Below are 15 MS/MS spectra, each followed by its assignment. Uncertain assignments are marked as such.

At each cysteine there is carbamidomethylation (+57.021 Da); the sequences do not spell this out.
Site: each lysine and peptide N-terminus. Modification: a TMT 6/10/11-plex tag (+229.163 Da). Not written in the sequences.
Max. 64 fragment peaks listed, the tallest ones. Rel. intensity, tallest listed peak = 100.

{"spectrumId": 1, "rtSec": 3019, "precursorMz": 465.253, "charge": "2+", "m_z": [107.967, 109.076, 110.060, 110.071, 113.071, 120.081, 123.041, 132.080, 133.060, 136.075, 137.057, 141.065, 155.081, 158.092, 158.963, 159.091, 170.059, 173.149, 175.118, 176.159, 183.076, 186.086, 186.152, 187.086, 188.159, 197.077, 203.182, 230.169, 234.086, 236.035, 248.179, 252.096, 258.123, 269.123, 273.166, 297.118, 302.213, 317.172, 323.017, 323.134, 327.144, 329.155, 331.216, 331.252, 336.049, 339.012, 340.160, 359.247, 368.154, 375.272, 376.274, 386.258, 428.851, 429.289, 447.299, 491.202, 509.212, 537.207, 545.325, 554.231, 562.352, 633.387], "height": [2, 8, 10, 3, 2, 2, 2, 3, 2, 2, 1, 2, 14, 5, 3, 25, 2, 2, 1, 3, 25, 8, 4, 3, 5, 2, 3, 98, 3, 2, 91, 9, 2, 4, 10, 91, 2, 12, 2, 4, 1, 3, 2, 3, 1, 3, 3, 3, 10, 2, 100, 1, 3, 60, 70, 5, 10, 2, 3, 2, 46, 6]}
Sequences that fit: unassigned

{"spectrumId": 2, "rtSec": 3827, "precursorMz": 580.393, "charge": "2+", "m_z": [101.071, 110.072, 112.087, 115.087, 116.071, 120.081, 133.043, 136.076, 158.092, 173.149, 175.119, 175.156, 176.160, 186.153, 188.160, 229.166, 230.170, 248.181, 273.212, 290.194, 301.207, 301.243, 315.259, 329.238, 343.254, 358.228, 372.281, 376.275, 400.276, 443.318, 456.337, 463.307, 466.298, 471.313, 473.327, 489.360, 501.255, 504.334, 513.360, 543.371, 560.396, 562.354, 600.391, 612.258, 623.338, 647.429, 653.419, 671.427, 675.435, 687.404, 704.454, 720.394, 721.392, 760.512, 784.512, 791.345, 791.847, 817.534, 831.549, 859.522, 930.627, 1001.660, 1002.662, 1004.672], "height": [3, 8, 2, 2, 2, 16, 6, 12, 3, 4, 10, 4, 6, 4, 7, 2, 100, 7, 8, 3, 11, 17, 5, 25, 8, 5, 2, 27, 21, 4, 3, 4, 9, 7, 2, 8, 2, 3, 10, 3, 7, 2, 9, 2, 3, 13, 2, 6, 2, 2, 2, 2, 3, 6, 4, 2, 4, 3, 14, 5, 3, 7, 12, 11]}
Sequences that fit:
#1 VALSALK: 90%
Formula: C48[13C]8H100N10[15N]2O13; Backbone bonds with an ion: 6 of 6; Order taken from the database: none
Ion assignments: whole tag at 230.170, a1 at 301.243, b1 at 329.238, a2 at 372.281, y1 at 376.275, b2 at 400.276, y2 at 489.360, b3 at 513.360, y3-NH3 at 543.371, y3 at 560.396, b4 at 600.391, y4 at 647.429, b5-H2O at 653.419, b5 at 671.427, y5 at 760.512, b6 at 784.512, y6 at 831.549

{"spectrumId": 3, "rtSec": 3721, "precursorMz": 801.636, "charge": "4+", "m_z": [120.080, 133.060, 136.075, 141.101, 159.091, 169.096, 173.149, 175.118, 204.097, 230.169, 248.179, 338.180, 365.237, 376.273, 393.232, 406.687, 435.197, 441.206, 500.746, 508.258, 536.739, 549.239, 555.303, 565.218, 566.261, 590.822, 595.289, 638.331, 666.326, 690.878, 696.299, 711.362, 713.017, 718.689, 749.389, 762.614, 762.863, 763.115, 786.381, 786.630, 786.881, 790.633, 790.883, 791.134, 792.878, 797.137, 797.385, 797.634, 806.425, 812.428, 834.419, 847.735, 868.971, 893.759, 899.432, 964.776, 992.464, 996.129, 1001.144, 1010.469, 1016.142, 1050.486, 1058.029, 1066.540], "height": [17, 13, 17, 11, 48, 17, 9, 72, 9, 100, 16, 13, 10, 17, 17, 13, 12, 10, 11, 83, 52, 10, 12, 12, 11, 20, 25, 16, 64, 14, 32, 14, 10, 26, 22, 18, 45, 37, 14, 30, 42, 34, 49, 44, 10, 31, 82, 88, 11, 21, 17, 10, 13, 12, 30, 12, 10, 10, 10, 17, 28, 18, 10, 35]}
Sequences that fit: unknown

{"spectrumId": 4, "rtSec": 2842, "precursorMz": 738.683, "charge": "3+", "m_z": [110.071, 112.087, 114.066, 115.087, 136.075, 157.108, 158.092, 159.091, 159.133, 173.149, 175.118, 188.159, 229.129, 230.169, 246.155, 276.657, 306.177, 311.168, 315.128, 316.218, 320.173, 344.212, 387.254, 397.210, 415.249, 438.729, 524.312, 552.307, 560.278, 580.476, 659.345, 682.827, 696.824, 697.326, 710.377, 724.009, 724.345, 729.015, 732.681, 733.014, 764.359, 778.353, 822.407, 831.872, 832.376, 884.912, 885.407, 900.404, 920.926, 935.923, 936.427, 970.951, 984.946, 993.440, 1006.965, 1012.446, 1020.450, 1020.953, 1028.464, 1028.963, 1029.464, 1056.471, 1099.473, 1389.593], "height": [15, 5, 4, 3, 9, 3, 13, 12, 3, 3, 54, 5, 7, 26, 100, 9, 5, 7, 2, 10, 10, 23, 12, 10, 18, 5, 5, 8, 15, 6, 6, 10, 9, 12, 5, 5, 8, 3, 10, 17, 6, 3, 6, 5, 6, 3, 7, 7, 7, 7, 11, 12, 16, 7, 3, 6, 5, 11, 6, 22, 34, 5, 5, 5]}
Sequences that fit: no confident match

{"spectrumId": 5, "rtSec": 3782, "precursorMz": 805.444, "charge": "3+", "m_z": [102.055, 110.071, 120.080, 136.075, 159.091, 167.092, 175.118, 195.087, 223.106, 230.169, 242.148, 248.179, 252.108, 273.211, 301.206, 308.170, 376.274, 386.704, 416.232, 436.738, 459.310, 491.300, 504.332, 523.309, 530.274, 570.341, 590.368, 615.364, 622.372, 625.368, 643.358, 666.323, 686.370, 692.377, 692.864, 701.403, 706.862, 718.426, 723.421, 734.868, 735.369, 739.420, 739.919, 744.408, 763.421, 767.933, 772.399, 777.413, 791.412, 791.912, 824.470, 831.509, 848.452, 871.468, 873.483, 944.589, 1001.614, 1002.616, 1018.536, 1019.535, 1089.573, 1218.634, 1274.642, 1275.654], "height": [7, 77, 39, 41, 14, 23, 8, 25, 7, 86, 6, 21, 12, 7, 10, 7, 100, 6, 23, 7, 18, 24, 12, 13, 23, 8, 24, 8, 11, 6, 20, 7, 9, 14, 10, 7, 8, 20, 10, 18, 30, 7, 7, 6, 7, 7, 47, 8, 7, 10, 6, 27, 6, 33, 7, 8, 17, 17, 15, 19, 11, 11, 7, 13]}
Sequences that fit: not identified

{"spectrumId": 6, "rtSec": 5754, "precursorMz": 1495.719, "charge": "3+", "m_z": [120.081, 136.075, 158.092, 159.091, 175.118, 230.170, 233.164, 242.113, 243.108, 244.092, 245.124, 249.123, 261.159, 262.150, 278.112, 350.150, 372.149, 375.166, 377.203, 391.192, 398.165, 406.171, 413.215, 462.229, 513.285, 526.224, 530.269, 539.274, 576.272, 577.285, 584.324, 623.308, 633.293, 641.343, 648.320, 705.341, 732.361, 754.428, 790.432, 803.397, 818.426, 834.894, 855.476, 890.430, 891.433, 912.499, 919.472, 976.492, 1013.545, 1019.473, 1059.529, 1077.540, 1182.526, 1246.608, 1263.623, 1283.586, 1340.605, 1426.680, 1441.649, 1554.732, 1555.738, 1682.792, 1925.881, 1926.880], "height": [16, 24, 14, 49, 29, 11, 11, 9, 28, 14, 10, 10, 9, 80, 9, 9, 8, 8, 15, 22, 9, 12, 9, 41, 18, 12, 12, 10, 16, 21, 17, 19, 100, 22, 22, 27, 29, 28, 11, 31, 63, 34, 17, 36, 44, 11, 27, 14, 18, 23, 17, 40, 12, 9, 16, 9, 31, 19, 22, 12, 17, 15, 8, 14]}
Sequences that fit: none found

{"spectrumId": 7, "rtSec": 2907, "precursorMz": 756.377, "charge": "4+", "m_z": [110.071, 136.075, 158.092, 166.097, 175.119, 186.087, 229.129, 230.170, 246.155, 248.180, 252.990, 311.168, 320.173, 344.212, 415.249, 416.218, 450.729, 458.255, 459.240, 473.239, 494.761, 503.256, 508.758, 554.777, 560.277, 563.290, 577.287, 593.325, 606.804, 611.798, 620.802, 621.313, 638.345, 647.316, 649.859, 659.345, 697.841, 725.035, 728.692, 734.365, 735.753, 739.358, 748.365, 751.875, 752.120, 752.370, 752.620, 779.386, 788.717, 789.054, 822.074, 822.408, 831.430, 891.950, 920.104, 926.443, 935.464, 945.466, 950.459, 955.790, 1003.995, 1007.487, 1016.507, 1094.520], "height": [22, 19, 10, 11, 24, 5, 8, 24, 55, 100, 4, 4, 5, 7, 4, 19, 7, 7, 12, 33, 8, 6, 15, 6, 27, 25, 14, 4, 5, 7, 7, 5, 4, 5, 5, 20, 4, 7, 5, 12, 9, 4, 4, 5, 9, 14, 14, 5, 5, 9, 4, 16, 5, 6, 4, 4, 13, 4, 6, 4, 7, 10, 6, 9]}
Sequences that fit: unidentified

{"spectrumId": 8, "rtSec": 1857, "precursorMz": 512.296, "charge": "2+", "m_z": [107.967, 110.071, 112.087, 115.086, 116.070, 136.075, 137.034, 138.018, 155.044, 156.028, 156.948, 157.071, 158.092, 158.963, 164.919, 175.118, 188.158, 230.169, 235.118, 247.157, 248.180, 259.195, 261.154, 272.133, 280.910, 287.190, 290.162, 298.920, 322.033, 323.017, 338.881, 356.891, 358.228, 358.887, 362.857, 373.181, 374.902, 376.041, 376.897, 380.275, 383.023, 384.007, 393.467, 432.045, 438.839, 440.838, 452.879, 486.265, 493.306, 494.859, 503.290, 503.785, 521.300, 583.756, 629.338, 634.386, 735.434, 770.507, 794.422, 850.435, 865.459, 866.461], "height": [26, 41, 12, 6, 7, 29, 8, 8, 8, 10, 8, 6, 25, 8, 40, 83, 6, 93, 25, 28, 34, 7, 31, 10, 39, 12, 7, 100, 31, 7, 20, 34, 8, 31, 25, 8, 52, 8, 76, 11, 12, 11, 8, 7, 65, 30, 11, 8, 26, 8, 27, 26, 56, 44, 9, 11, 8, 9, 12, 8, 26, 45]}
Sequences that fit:
#1 GPHLTNR: 55%
Ion assignments: Imm-H at 110.071, Imm-R-NH3 at 112.087, y1-NH3 at 158.092, y1 at 175.118, whole tag at 230.169, a1 at 259.195, y2-NH3 at 272.133, b1 at 287.190, y3-NH3 at 373.181, y4-NH3 at 486.265, a3 at 493.306, y4 at 503.290, parent-NH3(2+) at 503.785, b3 at 521.300, b4 at 634.386, b5 at 735.434

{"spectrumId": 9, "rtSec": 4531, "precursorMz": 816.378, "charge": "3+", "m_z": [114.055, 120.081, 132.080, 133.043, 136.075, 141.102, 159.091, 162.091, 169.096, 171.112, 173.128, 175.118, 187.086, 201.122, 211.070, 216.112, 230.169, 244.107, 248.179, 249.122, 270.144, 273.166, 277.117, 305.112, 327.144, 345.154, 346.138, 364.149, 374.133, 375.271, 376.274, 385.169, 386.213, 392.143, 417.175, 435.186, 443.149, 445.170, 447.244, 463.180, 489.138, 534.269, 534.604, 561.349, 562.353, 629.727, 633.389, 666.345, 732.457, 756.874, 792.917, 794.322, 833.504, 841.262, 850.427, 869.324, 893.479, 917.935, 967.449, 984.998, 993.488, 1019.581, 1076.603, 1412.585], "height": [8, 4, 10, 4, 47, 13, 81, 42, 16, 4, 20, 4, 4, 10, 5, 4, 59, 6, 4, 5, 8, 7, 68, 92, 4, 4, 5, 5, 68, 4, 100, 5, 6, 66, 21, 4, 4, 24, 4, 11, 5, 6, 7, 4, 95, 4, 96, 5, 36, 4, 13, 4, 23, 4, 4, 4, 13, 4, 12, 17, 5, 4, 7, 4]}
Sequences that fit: not identified

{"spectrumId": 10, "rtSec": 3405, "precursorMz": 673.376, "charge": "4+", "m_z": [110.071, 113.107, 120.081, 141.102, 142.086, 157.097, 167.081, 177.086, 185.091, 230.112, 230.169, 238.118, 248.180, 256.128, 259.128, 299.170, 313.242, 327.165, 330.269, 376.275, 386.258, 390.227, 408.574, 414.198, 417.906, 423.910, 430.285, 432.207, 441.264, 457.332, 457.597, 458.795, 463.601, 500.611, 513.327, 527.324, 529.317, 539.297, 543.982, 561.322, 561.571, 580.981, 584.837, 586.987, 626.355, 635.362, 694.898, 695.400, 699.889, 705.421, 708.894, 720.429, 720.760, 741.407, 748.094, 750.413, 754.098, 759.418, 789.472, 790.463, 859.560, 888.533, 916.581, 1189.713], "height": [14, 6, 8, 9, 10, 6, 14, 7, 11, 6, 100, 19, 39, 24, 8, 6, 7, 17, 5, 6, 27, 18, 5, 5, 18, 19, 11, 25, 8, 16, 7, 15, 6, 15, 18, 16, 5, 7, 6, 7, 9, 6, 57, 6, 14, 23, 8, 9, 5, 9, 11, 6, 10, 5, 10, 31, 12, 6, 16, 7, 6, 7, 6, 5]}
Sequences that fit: no reliable match

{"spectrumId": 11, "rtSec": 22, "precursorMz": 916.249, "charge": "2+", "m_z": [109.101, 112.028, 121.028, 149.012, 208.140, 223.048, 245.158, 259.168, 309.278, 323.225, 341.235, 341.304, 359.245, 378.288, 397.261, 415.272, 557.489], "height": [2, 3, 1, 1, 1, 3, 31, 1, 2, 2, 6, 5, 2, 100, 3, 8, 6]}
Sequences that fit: unknown

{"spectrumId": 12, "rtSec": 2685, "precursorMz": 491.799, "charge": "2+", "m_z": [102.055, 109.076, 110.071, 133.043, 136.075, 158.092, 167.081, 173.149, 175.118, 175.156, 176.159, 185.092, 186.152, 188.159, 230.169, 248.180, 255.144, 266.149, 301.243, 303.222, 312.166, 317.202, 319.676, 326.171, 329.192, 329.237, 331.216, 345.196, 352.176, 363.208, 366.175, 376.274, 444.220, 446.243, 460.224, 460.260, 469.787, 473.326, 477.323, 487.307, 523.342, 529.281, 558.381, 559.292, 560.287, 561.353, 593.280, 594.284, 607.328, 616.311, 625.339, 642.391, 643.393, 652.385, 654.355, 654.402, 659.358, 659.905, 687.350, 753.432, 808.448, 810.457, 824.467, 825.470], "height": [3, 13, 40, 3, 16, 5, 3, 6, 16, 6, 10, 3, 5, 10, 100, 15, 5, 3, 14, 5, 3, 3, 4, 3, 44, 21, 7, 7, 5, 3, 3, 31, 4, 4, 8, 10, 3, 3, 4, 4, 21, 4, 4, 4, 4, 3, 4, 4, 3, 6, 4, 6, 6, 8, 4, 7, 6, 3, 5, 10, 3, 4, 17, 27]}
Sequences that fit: no reliable match

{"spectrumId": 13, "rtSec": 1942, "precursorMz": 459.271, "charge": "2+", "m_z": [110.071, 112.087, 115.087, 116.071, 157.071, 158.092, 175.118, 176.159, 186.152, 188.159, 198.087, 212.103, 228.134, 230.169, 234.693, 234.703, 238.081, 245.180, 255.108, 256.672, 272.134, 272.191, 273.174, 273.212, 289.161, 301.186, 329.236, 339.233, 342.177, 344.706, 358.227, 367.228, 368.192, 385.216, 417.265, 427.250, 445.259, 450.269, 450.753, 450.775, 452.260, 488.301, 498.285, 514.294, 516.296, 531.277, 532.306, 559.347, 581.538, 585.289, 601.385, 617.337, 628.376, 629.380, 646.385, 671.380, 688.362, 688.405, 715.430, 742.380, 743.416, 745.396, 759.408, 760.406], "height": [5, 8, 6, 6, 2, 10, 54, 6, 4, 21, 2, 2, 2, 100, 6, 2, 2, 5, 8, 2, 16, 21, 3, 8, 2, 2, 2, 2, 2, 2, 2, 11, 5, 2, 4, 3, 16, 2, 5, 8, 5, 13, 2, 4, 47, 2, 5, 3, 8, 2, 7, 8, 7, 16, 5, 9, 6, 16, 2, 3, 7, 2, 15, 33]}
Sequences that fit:
#1 AGSALNR: 85%
Formula: C35[13C]4H69N12[15N]O12; Backbone bonds with an ion: 6 of 6; Order taken from the database: none
Ion assignments: Imm-R-NH3 at 112.087, y1-NH3 at 158.092, y1 at 175.118, whole tag at 230.169, y2-NH3 at 272.134, a1 at 273.212, y2 at 289.161, b2 at 358.227, y3-NH3 at 385.216, a3 at 417.265, b3-H2O at 427.250, b3 at 445.259, parent-H2O(2+) at 450.269, parent-NH3(2+) at 450.753, a4 at 488.301, b4-H2O at 498.285, b4 at 516.296, a5 at 601.385, y6 at 617.337, b5 at 629.380, a6 at 715.430, b6 at 743.416

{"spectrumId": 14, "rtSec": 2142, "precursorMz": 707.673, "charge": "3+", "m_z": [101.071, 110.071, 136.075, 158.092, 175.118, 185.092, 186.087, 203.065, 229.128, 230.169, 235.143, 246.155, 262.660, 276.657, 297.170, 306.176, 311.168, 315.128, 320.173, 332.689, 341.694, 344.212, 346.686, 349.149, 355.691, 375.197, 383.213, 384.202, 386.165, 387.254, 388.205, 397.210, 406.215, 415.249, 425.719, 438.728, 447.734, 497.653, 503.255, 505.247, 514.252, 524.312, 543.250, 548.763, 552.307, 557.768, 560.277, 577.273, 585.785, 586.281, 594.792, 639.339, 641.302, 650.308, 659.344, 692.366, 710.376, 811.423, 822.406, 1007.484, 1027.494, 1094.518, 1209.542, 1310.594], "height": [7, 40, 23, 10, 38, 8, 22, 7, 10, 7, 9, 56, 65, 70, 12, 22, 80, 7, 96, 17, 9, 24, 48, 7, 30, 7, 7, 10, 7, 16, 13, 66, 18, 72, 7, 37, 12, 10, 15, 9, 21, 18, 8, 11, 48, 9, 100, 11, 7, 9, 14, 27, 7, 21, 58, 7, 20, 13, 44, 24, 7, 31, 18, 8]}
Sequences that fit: no confident match

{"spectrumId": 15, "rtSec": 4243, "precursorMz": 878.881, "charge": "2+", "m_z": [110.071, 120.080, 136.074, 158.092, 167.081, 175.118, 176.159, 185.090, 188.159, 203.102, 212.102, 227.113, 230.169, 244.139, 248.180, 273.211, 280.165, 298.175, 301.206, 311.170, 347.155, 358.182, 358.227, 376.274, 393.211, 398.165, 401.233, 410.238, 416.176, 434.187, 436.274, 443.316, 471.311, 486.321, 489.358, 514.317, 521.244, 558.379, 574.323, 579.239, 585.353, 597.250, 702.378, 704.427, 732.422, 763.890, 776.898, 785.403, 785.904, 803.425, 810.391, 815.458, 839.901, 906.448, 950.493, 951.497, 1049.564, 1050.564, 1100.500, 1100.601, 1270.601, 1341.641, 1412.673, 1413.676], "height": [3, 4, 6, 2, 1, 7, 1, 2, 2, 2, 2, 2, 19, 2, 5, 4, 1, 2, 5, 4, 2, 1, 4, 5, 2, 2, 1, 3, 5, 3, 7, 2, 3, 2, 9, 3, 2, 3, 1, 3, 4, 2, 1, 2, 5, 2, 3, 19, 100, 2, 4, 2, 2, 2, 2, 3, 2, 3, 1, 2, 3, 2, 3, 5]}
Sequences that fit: no reliable match

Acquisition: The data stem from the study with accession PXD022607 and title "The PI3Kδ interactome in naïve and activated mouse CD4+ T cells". Sample species: Mus musculus. Sample details: material: CD4+ T cell blasts; extract: streptavidin affinity purification; mixed: p110δ-AviTag vs control pull-down, unstimulated vs TCR-stimulated. Proteolysis: trypsin. Fragmentation was carried out by HCD, with Q Exactive Plus as the instrument.